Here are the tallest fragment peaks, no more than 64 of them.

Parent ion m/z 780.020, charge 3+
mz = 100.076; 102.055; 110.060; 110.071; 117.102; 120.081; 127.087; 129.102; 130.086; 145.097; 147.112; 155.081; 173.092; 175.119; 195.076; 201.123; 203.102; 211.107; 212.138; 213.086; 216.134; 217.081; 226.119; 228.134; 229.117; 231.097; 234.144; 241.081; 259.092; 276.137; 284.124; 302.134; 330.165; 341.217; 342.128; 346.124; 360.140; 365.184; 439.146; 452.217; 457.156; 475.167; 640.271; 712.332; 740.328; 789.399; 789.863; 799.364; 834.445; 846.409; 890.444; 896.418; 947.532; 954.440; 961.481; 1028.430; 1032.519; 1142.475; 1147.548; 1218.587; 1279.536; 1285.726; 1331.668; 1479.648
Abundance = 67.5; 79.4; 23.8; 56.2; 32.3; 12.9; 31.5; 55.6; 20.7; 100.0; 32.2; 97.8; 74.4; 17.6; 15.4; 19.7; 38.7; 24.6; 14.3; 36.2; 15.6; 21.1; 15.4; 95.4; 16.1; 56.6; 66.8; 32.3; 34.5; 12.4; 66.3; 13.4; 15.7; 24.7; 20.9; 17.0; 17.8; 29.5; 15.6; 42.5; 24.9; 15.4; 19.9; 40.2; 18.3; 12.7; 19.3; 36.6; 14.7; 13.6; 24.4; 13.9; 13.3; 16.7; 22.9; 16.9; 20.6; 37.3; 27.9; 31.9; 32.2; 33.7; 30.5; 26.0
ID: ATEETDIVSLHNNDSPYSMSK
Estimated probability: 0.99
Calculated mass: 2337.0431 Da; Bonds covered: 15 of 20; Protein: 3-beta hydroxysteroid dehydrogenase/isomerase family protein (L490_4997, A0ABR4RFC8); Residues: 141-161; Taxon: Bordetella bronchiseptica; Precursor neutral mass: 2337.038 Da
Matched peaks: [(102.055, "imm(E)"), (110.071, "imm(H)"), (129.102, "y1-H2O"), (130.086, "y1-NH3"), (145.097, "a2"), (147.112, "y1"), (155.081, "b2-H2O"), (173.092, "b2"), (201.123, "SL internal"), (203.102, "TE-CO internal"), (213.086, "TE-H2O internal"), (216.134, "y2-H2O"), (217.081, "TD internal"), (229.117, "DI internal"), (231.097, "TE internal"), (234.144, "y2"), (241.081, "EE-H2O internal"), (259.092, "EE internal"), (284.124, "b3-H2O"), (302.134, "b3"), (330.165, "TDI internal"), (342.128, "TEE-H2O internal"), (346.124, "ETD internal"), (360.140, "TEE internal"), (365.184, "y3"), (452.217, "y4"), (475.167, "EETD internal"), (640.271, "y11²⁺"), (712.332, "y6"), (740.328, "y13²⁺"), (789.863, "y14²⁺"), (799.364, "y7"), (846.409, "y15²⁺"), (954.440, "y17²⁺"), (1028.430, "y9"), (1142.475, "y10"), (1279.536, "y11"), (1479.648, "y13")]

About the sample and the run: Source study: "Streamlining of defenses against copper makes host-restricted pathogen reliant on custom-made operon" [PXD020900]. The sample was obtained from Bordetella bronchiseptica. The digestion used trypsin. Data acquired on Q Exactive.